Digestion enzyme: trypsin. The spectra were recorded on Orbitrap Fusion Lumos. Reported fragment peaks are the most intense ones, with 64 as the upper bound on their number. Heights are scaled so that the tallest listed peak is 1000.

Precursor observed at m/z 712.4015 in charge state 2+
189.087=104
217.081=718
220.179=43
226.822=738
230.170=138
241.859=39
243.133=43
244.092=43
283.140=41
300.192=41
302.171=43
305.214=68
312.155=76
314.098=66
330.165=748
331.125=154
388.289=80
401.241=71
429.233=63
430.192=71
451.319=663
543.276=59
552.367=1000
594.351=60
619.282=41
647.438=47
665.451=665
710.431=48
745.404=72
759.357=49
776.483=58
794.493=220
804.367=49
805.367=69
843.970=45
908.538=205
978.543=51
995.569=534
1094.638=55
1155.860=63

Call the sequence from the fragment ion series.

The precursor appears at m/z 712.4015 with charge 2+; its neutral mass is 1422.788 Da.

y series | from C-terminus | start H2O + H+ (19.018):
y1 451.319: +432.301 = K(+304.21)
y2 552.367: +101.048 = T
y3 665.451: +113.084 = L/I
y4 794.493: +129.042 = E
y5 908.538: +114.045 = N
y6 995.569: +87.031 = S
y7 1094.638: +99.069 = V
MH+ - last y ion: 329.16 = residues left unassigned

b series read N-terminus first; origin at a proton (1.007):
b2 217.081: +216.074 = perhaps C + L/I, or D + T, or E + S (order unknown)
b3 330.165: +113.084 = L/I
b4 429.233: +99.068 = V
b? 759.357: +330.124 = residues left unassigned
The last b ion falls 646.43 short of MH+ minus water, which corresponds to residues left unassigned

Together the steps give [gap 216.074]LVSNELTK[TMTpro], with each open stretch written as its mass. I and L are not distinguished.

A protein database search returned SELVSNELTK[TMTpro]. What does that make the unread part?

216.074: SE, 216.075 by calculation
The whole peptide comes to 1422.789 Da, against 1422.788 measured.

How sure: confident
Assignments: 189.087 (a2); 217.081 (b2); 243.133 (internal EL); 244.092 (internal NE); 300.192 (internal LVS); 302.171 (a3); 305.214 (cleaved tag); 312.155 (b3-H2O); 330.165 (b3); 331.125 (internal SNE); 401.241 (a4); 429.233 (b4); 430.192 (internal VSNE); 451.319 (y1); 552.367 (y2); 647.438 (y3-H2O); 665.451 (y3); 759.357 (b7); 776.483 (y4-H2O); 794.493 (y4); 908.538 (y5); 978.543 (y6-NH3); 995.569 (y6); 1094.638 (y7)